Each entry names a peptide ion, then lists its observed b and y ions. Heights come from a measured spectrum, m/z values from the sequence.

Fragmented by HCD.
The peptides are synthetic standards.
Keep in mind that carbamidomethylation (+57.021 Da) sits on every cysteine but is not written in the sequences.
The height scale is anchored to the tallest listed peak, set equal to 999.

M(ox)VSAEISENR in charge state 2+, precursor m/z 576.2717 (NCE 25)
175.1190, 16 = y_1
247.1111, 414 = b_2
289.1619, 56 = y_2
309.6639, 3 = y_5++
334.1431, 149 = b_3
374.1852, 4 = y_6++
405.1802, 37 = b_4
418.2045, 46 = y_3
453.2198, 9 = y_8++
502.7540, 2 = y_9++
505.2365, 282 = y_4
534.2228, 100 = b_5
618.3206, 215 = y_5
647.3069, 45 = b_6
734.3389, 7 = b_7
747.3632, 212 = y_6
818.4003, 266 = y_7
863.3815, 4 = b_8
905.4323, 999 = y_8
1004.5007, 47 = y_9

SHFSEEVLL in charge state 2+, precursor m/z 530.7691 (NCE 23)
132.1019, 177 = y_1
225.0982, 10 = b_2
245.1860, 261 = y_2
344.2544, 6 = y_3
359.1456, 18 = b_6++
372.1666, 14 = b_3
408.6798, 125 = b_7++
459.1987, 9 = b_4
465.2218, 95 = b_8++
588.2413, 18 = b_5
717.2839, 250 = b_6
816.3522, 999 = b_7
929.4363, 297 = b_8

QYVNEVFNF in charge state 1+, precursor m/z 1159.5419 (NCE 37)
166.0863, 85 = y_1
280.1292, 264 = y_2
292.1292, 999 = b_2
391.1976, 705 = b_3
427.1976, 75 = y_3
505.2405, 104 = b_4
634.2831, 143 = b_5

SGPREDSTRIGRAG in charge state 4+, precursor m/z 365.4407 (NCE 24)
145.0608, 63 = b_2
147.0764, 3 = y_2
199.6110, 4 = b_4++
315.1957, 2 = y_6++
321.6457, 3 = b_6++
360.1990, 11 = y_4
365.7196, 30 = y_7++
406.5497, 29 = y_11+++
409.2356, 111 = y_8++
438.2287, 6 = b_12+++
438.9006, 999 = y_12+++
457.9078, 722 = y_13+++
466.7491, 32 = y_9++
473.2831, 13 = y_5
527.2573, 2 = b_5
531.2703, 21 = y_10++
642.2842, 2 = b_6

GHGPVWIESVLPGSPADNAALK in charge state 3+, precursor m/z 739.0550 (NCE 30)
147.1128, 48 = y_1
195.0876, 32 = b_2
252.1091, 6 = b_3
317.6584, 9 = b_6++
331.2340, 11 = y_3
374.2005, 56 = b_7++
400.2191, 76 = y_8++
402.2711, 10 = y_4
438.7218, 45 = b_8++
443.7351, 24 = y_9++
448.2303, 50 = b_5
482.2378, 75 = b_9++
516.3140, 107 = y_5
520.7722, 461 = y_11++
531.7720, 27 = b_10++
577.3142, 65 = y_12++
588.3140, 9 = b_11++
631.3409, 39 = y_6
634.3096, 132 = b_6
702.3781, 45 = y_7
747.3937, 117 = b_7
799.4308, 330 = y_8
850.4255, 10 = b_17++
876.4363, 119 = b_8
886.4629, 98 = y_9
943.4843, 162 = y_10
963.4683, 122 = b_9
1040.5371, 999 = y_11
1062.5367, 274 = b_10
1153.6212, 74 = y_12
1175.6207, 179 = b_11

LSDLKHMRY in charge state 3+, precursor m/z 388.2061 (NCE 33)
182.0812, 56 = y_1
201.1234, 120 = b_2
303.6445, 229 = y_4++
316.1503, 20 = b_3
338.1823, 84 = y_2
367.6920, 151 = y_5++
424.2340, 232 = y_6++
469.2228, 315 = y_3
481.7475, 142 = y_7++
525.2635, 184 = y_8++
606.2817, 999 = y_4
734.3766, 366 = y_5
847.4607, 70 = y_6
962.4877, 12 = y_7

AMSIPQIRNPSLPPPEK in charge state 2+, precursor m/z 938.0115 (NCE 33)
147.1128, 29 = y_1
203.0849, 61 = b_2
290.1169, 171 = b_3
373.2082, 158 = y_3
470.2609, 526 = y_4
506.2738, 59 = b_9++
567.3137, 999 = y_5
736.9146, 160 = y_13++
836.9727, 26 = y_15++
864.4825, 22 = y_8
1011.5404, 89 = b_9
1134.6266, 25 = y_10
1195.6252, 79 = b_11
1308.7092, 729 = b_12
1405.7621, 62 = b_13
1472.8220, 163 = y_13

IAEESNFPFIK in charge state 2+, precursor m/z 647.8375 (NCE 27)
147.1128, 290 = y_1
185.1284, 928 = b_2
260.1969, 103 = y_2
314.1711, 260 = b_3
407.2653, 69 = y_3
426.7343, 26 = y_7++
443.2137, 106 = b_4
491.2556, 17 = y_8++
504.3181, 785 = y_4
530.2457, 21 = b_5
555.7769, 68 = y_9++
591.2955, 58 = y_10++
644.2886, 38 = b_6
651.3865, 257 = y_5
765.4294, 205 = y_6
791.3570, 74 = b_7
852.4614, 628 = y_7
888.4098, 9 = b_8
981.5040, 576 = y_8
1035.4781, 38 = b_9
1110.5466, 999 = y_9
1148.5623, 31 = b_10
1181.5837, 588 = y_10